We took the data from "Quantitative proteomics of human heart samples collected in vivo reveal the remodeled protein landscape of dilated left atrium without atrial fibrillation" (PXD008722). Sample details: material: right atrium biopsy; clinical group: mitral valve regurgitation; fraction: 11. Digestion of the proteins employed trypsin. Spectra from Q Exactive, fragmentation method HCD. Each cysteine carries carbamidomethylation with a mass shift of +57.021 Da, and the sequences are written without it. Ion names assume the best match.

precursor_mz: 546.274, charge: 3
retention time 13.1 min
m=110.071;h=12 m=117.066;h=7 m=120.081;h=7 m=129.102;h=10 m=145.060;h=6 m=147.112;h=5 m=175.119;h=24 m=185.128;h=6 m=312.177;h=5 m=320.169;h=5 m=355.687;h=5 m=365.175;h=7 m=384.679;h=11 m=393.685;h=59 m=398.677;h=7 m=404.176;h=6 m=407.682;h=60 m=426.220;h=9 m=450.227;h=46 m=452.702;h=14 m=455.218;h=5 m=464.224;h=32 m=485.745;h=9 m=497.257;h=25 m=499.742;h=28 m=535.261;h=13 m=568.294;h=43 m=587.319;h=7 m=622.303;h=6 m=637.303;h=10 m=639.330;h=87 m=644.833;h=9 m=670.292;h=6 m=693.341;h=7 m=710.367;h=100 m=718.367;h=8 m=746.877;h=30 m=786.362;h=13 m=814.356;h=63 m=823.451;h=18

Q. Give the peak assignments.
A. 175.119 = y1+, 312.177 = y2+, 426.220 = y3+, 497.257 = y4+, 568.294 = y5+, 639.330 = y6+, 320.169 = y6++, 710.367 = y7+, 355.687 = y7++, 823.451 = y8+, 587.319 = y11++, 644.833 = y12++, 718.367 = y13++, 746.877 = y14++, 145.060 = b2+, 814.356 = b8+, 407.682 = b8++, 464.224 = b9++, 499.742 = b10++, 535.261 = b11++, 622.303 = y6-NH3+, 693.341 = y7-NH3+, 398.677 = b8-H2O++, 455.218 = b9-H2O++, 117.066 = a2+, 786.362 = a8+, 185.128 = int(LA), 110.071 = H immonium, 120.081 = F immonium

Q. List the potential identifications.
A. GSGFDRGHLAAAANHR
Chance of being right: 99%
Next best: nothing close

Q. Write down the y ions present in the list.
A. y1, y2, y3, y4, y5, y6, y7, y8, y11, y12, y13 and y14.